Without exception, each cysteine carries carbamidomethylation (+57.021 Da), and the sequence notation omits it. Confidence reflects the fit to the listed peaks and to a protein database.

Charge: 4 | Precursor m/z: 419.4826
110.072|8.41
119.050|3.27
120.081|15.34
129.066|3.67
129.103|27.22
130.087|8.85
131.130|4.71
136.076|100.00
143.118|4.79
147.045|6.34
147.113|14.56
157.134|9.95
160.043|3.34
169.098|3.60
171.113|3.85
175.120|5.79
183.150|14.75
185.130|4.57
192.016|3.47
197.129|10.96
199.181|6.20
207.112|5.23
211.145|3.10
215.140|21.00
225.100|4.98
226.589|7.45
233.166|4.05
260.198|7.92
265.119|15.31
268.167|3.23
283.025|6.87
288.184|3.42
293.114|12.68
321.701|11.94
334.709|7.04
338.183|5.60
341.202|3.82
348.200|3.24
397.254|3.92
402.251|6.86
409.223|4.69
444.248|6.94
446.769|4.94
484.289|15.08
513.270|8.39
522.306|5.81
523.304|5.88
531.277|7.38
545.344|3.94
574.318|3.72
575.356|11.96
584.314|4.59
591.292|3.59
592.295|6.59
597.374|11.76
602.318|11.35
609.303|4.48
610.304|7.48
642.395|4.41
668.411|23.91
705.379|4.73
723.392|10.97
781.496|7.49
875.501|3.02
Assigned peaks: y1 +K = 147.113, y2 +I = 260.198, y3 +H = 397.254, y4 +S = 484.289, y5 +L = 597.374, y6 +A = 668.411, y6++ = 334.709, y7 +I = 781.496, b4 = 444.248, b5 +S = 531.277, b6 +A = 602.318, y1-H2O = 129.103, y1-NH3 = 130.087, y8-H2O++ = 446.769, b5-H2O = 513.270, a6 = 574.318, IA-CO internal = 157.134, IA internal = 185.130, SH internal = 225.100, YE-CO internal = 265.119, YE internal = 293.114, LSH internal = 338.183, ALSH internal = 409.223, H immonium = 110.072, Y immonium = 136.076
Top candidate: KLSDSAYEIALSHIK, 99%
Mods: none
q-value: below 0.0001
Residues whose order the peaks leave open: K1-D4, Y7-E8

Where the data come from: In terms of species, the sample is from Arabidopsis thaliana. Experimental condition: strain: Col-0; genotype: wild type; treatment: 15N metabolic labelling. Protease: trypsin. The measurements used Orbitrap Exploris 240 as the mass spectrometer and HCD for fragmentation.